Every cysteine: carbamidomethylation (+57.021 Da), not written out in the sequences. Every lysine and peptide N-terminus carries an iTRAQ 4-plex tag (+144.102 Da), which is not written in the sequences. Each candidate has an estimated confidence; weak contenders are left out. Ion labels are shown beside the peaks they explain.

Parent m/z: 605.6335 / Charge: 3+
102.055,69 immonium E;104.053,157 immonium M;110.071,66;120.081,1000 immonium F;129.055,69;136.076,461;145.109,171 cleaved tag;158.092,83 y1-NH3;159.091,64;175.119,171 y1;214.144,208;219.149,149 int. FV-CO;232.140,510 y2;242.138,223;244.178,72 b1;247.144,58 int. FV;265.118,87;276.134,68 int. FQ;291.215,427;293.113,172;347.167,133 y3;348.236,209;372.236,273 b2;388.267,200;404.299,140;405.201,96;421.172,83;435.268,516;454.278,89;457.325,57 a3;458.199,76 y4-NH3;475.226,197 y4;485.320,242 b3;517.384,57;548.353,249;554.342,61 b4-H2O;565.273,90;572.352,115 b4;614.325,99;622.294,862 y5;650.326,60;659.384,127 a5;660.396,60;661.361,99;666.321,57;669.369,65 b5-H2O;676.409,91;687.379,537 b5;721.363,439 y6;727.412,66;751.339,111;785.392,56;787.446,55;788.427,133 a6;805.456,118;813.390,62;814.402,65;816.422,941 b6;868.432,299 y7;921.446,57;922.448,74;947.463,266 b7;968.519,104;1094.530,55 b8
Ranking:
#1 VQLSDEMFVFQDGR, 0.99
PTMs: only the fixed ones | Formula: C77[13C]3H123N20[15N]O25S | Calculated monoisotopic mass: 1813.8791 Da | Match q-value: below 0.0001 | Protein's organism: Mus musculus | Observed mass: 1813.879 Da

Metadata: The biological material was derived from Mus musculus. Conditions of this sample: material: sperm; itraq mix: Cmtm4 knockout and wild type. Proteins were subjected to digestion with trypsin. Instrument for these spectra: Q Exactive.